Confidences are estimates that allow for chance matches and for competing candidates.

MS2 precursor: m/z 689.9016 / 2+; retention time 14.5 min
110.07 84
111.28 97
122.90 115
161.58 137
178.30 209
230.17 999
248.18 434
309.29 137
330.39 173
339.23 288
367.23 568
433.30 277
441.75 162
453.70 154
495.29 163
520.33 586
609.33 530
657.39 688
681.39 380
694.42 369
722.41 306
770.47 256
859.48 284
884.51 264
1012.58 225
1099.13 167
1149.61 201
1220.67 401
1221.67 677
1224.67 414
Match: [TMT6plex]-HQNIHSGK[TMT6plex]
Conf.: 0.99
Molecular formula: C54[13C]8H101N17[15N]2O16 | Precursor error: +0.3 ppm | Share of listed intensity explained: 62% | Bond coverage: 6 of 7 | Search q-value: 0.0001 | Protein: Zinc finger protein 260 (Znf260, Q62513) | Position in protein: 177-184 | Neutral mass: 1377.789 Da
Fragment assignments:
m/z 110.07: immonium H
m/z 230.17: cleaved tag
m/z 339.23: a1
m/z 367.23: b1
m/z 433.30: y2
m/z 495.29: b2
m/z 520.33: y3
m/z 609.33: b3
m/z 657.39: y4
m/z 681.39: parent-NH3++
m/z 694.42: a4
m/z 722.41: b4
m/z 770.47: y5
m/z 859.48: b5
m/z 884.51: y6

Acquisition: Species in the dataset: Homo sapiens and Mus musculus. The digest was prepared with trypsin. Ion dissociation was performed by HCD.